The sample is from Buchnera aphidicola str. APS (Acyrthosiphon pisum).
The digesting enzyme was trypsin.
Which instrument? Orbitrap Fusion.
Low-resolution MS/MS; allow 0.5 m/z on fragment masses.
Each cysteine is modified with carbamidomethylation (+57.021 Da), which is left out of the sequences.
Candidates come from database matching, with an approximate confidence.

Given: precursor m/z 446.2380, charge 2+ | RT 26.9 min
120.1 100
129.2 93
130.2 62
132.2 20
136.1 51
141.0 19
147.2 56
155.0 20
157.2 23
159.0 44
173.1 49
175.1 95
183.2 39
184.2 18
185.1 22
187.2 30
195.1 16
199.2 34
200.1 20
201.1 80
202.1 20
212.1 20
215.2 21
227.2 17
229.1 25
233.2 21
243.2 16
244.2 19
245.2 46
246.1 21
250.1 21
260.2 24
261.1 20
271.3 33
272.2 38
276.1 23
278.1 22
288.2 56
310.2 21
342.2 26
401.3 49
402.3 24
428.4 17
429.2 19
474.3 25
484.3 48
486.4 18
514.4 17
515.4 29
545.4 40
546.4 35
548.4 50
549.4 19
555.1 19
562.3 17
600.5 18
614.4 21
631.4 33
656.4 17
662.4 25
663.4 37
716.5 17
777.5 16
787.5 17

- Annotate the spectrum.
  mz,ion
175.1,y1 +R
288.2,y2 +I
401.3,y3 +L
548.4,y4 +F
663.4,y5 +D
777.5,y6 +N
229.1,b2 +NN
212.1,b2-17
201.1,a2
120.1,immonium F
549.4,y4 isotope

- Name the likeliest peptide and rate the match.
  - NNDFLIR 99%

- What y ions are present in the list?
  y1, y2, y3, y4, y5 and y6.

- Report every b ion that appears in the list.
  b2.

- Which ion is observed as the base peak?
  m/z 120.1 is immonium F: the immonium ion of phenylalanine.

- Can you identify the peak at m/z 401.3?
  Ion y3 is the peak at m/z 401.3: the last 3 residues (LIR), charge 1+.